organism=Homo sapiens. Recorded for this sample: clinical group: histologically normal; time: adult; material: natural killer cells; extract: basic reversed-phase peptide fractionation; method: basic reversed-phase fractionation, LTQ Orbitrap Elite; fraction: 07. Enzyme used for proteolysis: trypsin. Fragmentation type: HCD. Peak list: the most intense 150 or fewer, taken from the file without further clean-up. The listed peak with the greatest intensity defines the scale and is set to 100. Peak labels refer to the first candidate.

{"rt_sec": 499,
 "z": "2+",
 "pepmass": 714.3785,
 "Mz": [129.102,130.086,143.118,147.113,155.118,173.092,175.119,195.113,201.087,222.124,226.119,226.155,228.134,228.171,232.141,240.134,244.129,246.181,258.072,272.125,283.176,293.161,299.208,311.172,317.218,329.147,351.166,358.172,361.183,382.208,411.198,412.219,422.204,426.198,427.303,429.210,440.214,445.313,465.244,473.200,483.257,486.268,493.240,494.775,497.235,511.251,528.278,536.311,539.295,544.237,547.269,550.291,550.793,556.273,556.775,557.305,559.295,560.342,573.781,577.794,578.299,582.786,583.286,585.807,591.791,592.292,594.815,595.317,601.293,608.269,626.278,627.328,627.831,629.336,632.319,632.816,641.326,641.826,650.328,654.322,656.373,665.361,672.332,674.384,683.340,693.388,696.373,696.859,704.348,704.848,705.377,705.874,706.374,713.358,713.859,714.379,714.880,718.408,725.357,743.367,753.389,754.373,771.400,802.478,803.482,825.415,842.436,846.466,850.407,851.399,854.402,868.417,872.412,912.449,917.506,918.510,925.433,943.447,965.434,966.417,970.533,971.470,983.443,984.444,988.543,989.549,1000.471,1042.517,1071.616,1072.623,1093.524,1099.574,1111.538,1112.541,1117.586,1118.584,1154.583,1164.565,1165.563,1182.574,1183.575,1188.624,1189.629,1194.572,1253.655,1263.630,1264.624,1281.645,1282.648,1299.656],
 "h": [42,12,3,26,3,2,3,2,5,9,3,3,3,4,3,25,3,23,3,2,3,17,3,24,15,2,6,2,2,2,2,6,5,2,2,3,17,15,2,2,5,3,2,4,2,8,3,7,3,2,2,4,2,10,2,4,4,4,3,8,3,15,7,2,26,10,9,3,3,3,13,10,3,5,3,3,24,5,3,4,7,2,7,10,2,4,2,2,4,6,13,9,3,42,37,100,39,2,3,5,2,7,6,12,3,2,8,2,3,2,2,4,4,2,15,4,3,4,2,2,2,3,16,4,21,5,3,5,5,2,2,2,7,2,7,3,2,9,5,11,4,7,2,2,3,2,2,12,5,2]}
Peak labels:
  129.102 y1-18
  130.086 y1-17
  147.113 y1
  173.092 AE-28 internal
  201.087 AE internal
  222.124 b2-18
  228.171 y2-18
  240.134 b2
  244.129 DK internal
  246.181 y2
  272.125 AEA internal
  283.176 a3
  293.161 b3-18
  299.208 y3-18
  311.172 b3
  317.218 y3
  358.172 DKN internal
  412.219 a4
  422.204 b4-18
  426.198 b8-17^2
  427.303 y4-18
  429.210 ADKN internal
  440.214 b4
  445.313 y4
  473.200 DKND internal
  483.257 a5
  486.268 KNDK internal
  493.240 b5-18
  494.775 y9^2
  511.251 b5
  547.269 b10-18^2
  550.291 y10-18^2
  550.793 y10-18^2+i
  556.273 b10^2
  556.775 b10^2+i
  559.295 y10^2
  560.342 y5
  582.786 b11-18^2
  583.286 b11-18^2+i
  585.807 y11-18^2
  591.791 b11^2
  592.292 b11^2+i
  594.815 y11^2
  595.317 y11^2+i
  608.269 b6-18
  626.278 b6
  632.319 b12-18^2
  632.816 b12-18^2+i
  641.326 b12^2
  641.826 b12^2+i
  656.373 y6-18
  674.384 y6
  705.377 parent-18^2
  705.874 parent-18^2+i
  706.374 parent-18^2+2i
  714.379 parent^2
  714.880 parent^2+i
  754.373 b7
  802.478 y7
  803.482 y7+i
  850.407 b8-18
  868.417 b8
  917.506 y8
  918.510 y8+i
  965.434 b9-18
  966.417 b9-17
  970.533 y9-18
  983.443 b9
  984.444 b9+i
  988.543 y9
  989.549 y9+i
  1093.524 b10-18
  1099.574 y10-18
  1111.538 b10
  1112.541 b10+i
  1117.586 y10
  1118.584 y10+i
  1154.583 a11
  1164.565 b11-18
  1165.563 b11-18+i
  1182.574 b11
  1183.575 b11+i
  1188.624 y11
  1189.629 y11+i
  1253.655 a12
  1263.630 b12-18
  1264.624 b12-18+i
  1281.645 b12
  1282.648 b12+i
Candidates, best first:
#1 [Gln->pyro-Glu]-QKAEADKNDKAVK: firm, 99%
PTMs: cyclisation to pyroglutamate on the N-terminus | Formula: C60H102N18O22 | Calculated monoisotopic mass: 1426.7416 Da | Share of listed intensity explained: 74% | Bonds covered: 11 of 12 | Observed mass: 1426.742 Da